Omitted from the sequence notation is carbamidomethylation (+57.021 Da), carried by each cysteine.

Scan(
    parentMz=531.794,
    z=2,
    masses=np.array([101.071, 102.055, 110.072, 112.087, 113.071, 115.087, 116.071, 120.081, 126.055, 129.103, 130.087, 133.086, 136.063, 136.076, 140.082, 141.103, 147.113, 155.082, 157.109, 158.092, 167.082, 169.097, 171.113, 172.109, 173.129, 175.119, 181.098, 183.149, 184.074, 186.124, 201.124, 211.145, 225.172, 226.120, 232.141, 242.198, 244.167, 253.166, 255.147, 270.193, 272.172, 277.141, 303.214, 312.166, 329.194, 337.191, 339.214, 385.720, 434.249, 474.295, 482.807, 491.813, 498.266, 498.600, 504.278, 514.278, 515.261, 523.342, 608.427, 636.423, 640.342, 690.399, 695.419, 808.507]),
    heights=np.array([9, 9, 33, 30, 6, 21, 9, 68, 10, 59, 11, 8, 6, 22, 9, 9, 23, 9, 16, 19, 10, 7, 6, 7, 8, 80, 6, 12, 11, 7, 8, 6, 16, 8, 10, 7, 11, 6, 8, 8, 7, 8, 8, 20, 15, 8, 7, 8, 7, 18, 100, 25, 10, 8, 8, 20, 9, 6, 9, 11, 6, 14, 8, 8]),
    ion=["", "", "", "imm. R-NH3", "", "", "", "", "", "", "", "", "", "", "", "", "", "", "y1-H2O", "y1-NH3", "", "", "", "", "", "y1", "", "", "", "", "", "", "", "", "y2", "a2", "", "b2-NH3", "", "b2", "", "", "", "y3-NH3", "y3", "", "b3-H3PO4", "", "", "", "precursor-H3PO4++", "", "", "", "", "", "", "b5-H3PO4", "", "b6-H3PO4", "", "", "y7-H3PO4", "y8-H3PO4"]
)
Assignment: RIS[+79.9663]AIIPGR
P(correct): 0.99
Alternative assignments: none found
Modifications: phosphorylation on S3 | Molecular formula: C43H80N15O14P | Calculated mass: 1061.5747 Da | Matched intensity: 36% | Bond coverage: 4 of 8 | Order not fixed by the main ion series: R1-I2, S3-I6

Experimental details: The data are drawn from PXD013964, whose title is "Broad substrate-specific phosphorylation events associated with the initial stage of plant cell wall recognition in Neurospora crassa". In terms of species, the sample is from Neurospora crassa. Experimental condition: strain: FGSC 2489; genotype: wild type; medium: Vogel's salts, pre-grown on 2% sucrose; treatment: glucomannodextrins; dose: 2 mM; time: 2 minute; extract: IMAC phosphopeptide enrichment. The digestion used trypsin. Acquisition instrument: Q Exactive.